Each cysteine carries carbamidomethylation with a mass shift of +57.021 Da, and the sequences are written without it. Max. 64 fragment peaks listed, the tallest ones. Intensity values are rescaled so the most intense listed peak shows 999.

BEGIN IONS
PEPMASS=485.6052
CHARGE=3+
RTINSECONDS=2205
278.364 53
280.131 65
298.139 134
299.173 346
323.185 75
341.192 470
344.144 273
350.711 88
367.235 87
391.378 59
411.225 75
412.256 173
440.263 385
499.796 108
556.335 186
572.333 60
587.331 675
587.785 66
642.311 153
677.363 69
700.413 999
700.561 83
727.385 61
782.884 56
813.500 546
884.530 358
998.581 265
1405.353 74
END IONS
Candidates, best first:
* DDLLNALLFVHGK (confidence 99%)
Mods: none
Molecular formula: C67H107N17O19
Calculated mass: 1453.7929 Da
Share of listed intensity explained: 84%
Protein: Calcineurin-like phosphoesterase domain-containing protein (MXAN_4186, Q1D4R2)
Neutral mass: 1453.794 Da
Fragment ions: 341.19 = y3 +HGK; 440.26 = y4 +V; 587.33 = y5 +F; 700.41 = y6 +L; 350.71 = y6++; 813.50 = y7 +L; 884.53 = y8 +A; 998.58 = y9 +N; 499.80 = y9++; 556.34 = y10++ +L; 344.14 = b3 +DDL; 642.31 = b6 +LNA; 323.19 = y3-H2O; 299.17 = internal LNA; 412.26 = internal LLNA

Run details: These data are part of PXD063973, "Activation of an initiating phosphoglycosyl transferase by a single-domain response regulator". Sample organism: Myxococcus xanthus DK 1622. Experimental condition: strain: DK1622 background; material: cells. The enzyme used for digestion was trypsin. MS/MS on Orbitrap Exploris 480, fragmentation by HCD.